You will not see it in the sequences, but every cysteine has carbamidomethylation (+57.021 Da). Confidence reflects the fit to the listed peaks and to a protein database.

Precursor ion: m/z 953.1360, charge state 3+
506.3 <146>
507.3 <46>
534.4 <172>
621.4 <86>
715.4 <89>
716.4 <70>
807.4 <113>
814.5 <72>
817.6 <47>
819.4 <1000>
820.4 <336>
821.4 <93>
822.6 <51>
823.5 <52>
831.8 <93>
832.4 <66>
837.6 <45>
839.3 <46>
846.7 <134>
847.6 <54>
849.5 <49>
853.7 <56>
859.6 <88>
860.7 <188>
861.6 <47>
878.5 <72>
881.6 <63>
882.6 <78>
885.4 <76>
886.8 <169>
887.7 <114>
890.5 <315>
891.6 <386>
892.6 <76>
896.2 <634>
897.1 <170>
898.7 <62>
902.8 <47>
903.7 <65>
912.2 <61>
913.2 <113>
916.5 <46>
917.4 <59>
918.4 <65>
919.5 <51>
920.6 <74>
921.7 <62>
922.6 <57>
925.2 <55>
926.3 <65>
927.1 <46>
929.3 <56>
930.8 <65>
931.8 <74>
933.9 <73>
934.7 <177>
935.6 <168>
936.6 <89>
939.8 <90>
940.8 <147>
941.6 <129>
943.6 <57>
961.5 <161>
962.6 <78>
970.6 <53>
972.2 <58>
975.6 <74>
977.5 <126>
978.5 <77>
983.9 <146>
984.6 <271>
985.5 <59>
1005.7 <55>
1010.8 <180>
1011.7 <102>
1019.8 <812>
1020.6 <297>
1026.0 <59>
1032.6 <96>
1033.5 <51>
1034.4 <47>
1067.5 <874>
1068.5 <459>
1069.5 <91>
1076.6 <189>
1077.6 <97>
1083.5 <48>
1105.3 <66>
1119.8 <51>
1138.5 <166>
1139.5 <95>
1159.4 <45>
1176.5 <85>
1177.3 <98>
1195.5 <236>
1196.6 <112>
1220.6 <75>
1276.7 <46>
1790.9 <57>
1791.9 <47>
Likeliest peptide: VKDTN[+0.9840]GVYVVPAFTGLGAPYWDPYAR (confidence 0.80)
Fragment matches: y8 = 1067.5 | b18++ = 896.2 | y8 isotope = 1068.5 | y16++ = 891.6 | y10 = 1195.5 | b10 = 1076.6 | b17++ = 860.7 | y8++ = 534.4 | y9 = 1138.5 | y17++ = 940.8 | y4 = 506.3 | b9 = 977.5 | y6 = 807.4 | y10 isotope = 1196.6 | b10 isotope = 1077.6 | y9 isotope = 1139.5 | b16++ = 831.8 | b7 = 715.4 | y5 = 621.4 | b22++ = 1176.5 | b9 isotope = 978.5 | b8 = 878.5 | b20++ = 1026.0 | b18 = 1790.9 | b18 isotope = 1791.9 | y4 isotope = 507.3

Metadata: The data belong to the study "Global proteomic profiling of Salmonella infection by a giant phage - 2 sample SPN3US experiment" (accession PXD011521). Digestion of the proteins employed trypsin. The measurements were made on LTQ Orbitrap Velos. Low-resolution MS/MS; allow 0.5 m/z on fragment masses.